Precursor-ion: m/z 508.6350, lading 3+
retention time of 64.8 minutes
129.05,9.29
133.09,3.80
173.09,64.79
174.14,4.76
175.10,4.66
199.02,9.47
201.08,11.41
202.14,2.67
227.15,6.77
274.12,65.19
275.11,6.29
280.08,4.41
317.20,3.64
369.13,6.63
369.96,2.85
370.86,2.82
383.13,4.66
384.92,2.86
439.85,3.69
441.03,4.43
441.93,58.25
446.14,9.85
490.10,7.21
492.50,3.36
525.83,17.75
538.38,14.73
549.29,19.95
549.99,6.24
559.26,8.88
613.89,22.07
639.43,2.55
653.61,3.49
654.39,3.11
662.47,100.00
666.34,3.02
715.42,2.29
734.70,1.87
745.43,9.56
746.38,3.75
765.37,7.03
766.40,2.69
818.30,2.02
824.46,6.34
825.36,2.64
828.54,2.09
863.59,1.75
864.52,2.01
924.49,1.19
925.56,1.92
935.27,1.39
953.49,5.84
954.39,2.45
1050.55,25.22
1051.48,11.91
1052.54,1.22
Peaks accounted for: [(173.09, "a2+"), (201.08, "b2+"), (274.12, "y2+"), (441.93, "y12+++"), (446.14, "y4+"), (549.29, "y10++"), (559.26, "y5+"), (613.89, "y11++"), (662.47, "y12++"), (715.42, "y7+"), (828.54, "y8+")]
Sequence: SIPELRLGVLGDVR - 99%
PTMs: none
Formula: C67H118N20O20
Monoisotopic mass: 1522.8831 Da
Matched intensity: 61%
Cleavages seen: 8 of 13
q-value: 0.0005
Precursor neutral mass: 1522.883 Da
Stretches of unproven order: S1-I2, L5-R6, G8-V9, G11-D12, V13-R14

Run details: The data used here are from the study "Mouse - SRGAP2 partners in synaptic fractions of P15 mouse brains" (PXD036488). Sample: Mus musculus. The study identifies proteins that form complexes with SRGAP2 in developing synapses. Recorded for this sample: strain: Swiss; material: brain synaptic membrane fraction; time: postnatal day 15; extract: co-immunoprecipitation, on-bead tryptic digest. Digest: trypsin. Mass spectrometer Orbitrap Fusion, fragmentation HCD. MS2 resolution: low (0.5 m/z tolerance).